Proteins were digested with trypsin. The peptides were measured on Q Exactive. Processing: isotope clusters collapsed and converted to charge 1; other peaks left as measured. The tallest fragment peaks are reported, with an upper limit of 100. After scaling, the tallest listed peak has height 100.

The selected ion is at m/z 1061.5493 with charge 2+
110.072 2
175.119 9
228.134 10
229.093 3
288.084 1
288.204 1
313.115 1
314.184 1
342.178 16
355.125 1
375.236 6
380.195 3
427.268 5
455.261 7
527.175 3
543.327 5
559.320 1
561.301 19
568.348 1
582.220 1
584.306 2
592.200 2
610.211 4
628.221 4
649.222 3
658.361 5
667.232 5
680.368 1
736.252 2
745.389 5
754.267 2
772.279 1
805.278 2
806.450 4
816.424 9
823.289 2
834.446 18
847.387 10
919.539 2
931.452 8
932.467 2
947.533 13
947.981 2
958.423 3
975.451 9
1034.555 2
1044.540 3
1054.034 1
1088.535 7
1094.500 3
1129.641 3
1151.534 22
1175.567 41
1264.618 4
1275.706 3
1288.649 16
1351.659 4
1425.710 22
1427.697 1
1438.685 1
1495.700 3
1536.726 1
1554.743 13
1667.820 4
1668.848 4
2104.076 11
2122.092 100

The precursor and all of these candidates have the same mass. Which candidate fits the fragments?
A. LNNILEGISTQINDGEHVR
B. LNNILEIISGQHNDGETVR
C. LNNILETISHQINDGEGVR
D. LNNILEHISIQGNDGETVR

Option D. Count the b and y ions that match: 9 for A, 11 for B, 9 for C and 19 for D.

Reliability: 99%
Assigned peaks: 175.119 = y1, 375.236 = y3, 561.301 = y5, 847.387 = y8, 975.451 = y9, 1088.535 = y10, 1175.567 = y11, 1288.649 = y12, 1425.710 = y13, 1554.743 = y14, 947.981 = y17²⁺, 228.134 = b2, 342.178 = b3, 455.261 = b4, 568.348 = b5, 834.446 = b7, 947.533 = b8, 1034.555 = b9, 1275.706 = b11, 958.423 = y9-NH3, 680.368 = b6-NH3, 1129.641 = b10-H2O, 658.361 = b12-NH3²⁺, 314.184 = a3, 427.268 = a4, 806.450 = a7, 919.539 = a8, 2122.092 = prec, 229.093 = internal NN, 380.195 = internal LEH, 110.072 = imm(H)